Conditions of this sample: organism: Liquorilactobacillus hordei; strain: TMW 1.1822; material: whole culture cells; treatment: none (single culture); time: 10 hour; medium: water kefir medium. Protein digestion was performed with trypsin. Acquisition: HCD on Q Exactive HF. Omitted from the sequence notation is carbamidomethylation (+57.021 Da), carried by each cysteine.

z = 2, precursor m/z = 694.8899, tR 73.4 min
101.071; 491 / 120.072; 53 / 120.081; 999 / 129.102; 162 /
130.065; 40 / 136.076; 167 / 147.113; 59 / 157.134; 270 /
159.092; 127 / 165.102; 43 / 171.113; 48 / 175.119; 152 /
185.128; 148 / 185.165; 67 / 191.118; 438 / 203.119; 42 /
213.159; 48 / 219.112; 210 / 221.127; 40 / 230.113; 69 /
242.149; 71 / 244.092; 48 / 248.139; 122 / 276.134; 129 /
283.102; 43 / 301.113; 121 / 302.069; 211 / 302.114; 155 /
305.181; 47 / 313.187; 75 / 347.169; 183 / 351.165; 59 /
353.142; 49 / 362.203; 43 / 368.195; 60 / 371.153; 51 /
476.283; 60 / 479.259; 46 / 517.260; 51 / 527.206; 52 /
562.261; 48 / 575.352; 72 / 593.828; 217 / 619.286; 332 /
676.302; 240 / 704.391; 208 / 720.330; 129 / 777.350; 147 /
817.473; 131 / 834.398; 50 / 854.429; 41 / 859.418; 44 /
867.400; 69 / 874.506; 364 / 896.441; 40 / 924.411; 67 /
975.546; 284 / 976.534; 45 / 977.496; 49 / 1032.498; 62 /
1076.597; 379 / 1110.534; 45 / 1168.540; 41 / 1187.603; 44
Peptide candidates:
1) ALQTTGLEVTSIR (99%)
Mods: none; Backbone bonds with an ion: 9 of 12; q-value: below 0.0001; Measured neutral mass: 1387.765 Da; Order not fixed by the main ion series: A1-L2, T10-I12
What each peak is: y1 175.119 | y4 476.283 | y5 575.352 | y6 704.391 | y7 817.473 | y8 874.506 | y9 975.546 | y10 1076.597 | b2 185.128 | b3 313.187 | y11-H2O(2+) 593.828 | a2 157.134 | Imm-Q 101.071